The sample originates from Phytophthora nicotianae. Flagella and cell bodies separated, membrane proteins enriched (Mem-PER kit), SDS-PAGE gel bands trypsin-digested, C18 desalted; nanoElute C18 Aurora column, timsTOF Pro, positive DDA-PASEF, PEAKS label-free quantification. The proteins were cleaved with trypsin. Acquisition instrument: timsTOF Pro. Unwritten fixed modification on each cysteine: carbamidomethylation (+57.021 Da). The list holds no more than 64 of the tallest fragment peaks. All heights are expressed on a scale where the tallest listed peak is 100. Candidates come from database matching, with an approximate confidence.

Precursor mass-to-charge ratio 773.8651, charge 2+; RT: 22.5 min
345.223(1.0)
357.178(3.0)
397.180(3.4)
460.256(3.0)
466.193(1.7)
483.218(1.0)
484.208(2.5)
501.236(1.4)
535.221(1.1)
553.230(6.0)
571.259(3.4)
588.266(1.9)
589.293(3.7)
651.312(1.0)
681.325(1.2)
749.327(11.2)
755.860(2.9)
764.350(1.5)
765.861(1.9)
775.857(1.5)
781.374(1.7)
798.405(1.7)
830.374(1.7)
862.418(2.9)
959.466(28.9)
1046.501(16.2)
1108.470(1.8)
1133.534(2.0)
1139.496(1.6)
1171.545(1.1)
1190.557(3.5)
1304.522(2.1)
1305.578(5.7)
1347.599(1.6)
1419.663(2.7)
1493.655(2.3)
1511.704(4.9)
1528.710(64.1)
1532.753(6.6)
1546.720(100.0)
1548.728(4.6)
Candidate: QLDGSSPICEDIGR (near certain)
Molecular formula: C62H103N19O25S
Precursor mass error: +4.1 ppm
Bonds covered: 10 of 13
Measured neutral mass: 1545.716 Da
Peptide ends: one end was not made by the enzyme
Order taken from the database: Q1-L2, I12-R14
Marked peaks:
345.223  y(3)
460.256  y(4)
589.293  y(5)
749.327  y(6)
862.418  y(7)
959.466  y(8)
1046.501  y(9)
1133.534  y(10)
1190.557  y(11)
1305.578  y(12)
357.178  b(3)
501.236  b(5)
588.266  b(6)
798.405  b(8)
397.180  b(4)-NH3
483.218  b(5)-H2O
484.208  b(5)-NH3
781.374  b(8)-NH3
1546.720  precursor